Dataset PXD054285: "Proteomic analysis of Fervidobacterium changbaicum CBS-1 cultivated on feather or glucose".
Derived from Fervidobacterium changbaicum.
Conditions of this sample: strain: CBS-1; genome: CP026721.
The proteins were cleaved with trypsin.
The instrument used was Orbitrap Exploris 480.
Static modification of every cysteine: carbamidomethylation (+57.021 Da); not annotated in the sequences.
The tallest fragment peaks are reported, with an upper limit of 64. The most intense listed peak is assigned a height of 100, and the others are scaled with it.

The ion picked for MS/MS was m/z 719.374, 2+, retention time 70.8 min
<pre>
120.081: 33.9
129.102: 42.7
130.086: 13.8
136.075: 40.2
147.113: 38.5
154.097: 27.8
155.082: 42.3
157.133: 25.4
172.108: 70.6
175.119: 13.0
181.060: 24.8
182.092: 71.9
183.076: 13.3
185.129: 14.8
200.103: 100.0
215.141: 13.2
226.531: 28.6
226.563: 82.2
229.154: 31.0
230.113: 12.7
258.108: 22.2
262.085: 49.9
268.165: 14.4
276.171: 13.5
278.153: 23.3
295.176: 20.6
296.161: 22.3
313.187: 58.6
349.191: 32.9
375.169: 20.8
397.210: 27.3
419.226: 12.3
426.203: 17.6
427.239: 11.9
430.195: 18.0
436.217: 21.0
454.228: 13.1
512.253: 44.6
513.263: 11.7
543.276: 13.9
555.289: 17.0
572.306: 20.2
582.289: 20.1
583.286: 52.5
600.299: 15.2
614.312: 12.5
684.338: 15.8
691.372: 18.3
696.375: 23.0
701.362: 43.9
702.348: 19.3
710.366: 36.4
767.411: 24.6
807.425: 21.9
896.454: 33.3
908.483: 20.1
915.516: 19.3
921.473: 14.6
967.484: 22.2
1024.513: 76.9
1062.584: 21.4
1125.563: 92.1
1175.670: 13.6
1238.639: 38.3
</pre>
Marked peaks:
mz,ion
200.10,b2
1125.56,y11
1024.51,y10
182.09,b2-18
172.11,a2
313.19,b3
583.29,y5
512.25,y4
129.10,y1-18
136.08,imm. Y
147.11,y1
1238.64,y12
710.37,precursor-18^2
896.45,y8
349.19,y3
397.21,b4-17
157.13,internal AI-28
767.41,y7
278.15,y2
696.38,y6
296.16,b3-17
258.11,internal GAE
967.48,y9
295.18,b3-18
908.48,b10-18
185.13,internal AI
130.09,y1-17
183.08,b2-17
215.14,internal IT
454.23,b5-17
230.11,internal TGA
419.23,internal AIAY
Likeliest peptide: QAITGAEAIAYAMK
Confidence: very strong
Molecular formula: C63H104N16O20S | Calculated mass: 1436.7334 Da | Matched intensity: 61% | Cleavages seen: 12 of 13 | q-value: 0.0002